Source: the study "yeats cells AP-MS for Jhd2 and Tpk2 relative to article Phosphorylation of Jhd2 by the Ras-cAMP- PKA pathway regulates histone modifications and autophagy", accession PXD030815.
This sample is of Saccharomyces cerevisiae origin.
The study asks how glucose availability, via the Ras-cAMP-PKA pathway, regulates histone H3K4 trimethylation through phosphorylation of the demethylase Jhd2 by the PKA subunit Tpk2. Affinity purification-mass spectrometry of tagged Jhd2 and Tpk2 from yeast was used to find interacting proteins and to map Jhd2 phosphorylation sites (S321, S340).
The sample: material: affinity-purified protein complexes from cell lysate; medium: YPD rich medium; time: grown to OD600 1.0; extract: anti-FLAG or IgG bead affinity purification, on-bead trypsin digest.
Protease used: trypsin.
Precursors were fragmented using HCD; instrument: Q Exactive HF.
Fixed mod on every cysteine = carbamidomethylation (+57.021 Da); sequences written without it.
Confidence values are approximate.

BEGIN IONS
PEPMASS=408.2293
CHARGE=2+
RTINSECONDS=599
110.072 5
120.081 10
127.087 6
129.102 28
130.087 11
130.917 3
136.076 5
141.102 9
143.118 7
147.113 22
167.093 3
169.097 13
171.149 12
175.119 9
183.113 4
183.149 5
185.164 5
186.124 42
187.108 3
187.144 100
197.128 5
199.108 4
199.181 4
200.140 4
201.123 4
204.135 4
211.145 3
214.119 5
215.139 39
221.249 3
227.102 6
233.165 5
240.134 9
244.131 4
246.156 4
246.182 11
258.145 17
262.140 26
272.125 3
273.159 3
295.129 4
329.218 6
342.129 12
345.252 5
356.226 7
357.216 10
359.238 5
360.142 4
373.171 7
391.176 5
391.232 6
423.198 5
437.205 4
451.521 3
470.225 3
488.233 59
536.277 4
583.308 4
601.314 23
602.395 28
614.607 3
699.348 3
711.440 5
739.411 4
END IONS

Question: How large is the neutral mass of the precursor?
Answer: Neutral mass = 2 × (m/z − 1.00728) = 814.444 Da.

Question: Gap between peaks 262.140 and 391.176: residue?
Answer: Between the peaks lies a gap of 129.036, matching glutamate (E), for which the residue mass is 129.043.

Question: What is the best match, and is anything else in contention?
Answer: TLIPEDK
Conf.: confident

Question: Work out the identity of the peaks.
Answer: 129.102 y_1-H2O | 130.087 y_1-NH3 | 147.113 y_1 | 183.149 int IP-CO | 187.144 a_2 | 197.128 b_2-H2O | 199.108 int PE-CO | 211.145 int IP | 215.139 b_2 | 227.102 int PE | 244.131 y_2-H2O | 262.140 y_2 | 342.129 int PED | 373.171 y_3-H2O | 391.176 y_3 | 470.225 y_4-H2O | 488.233 y_4 | 583.308 y_5-H2O | 601.314 y_5

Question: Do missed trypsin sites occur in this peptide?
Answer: No, none.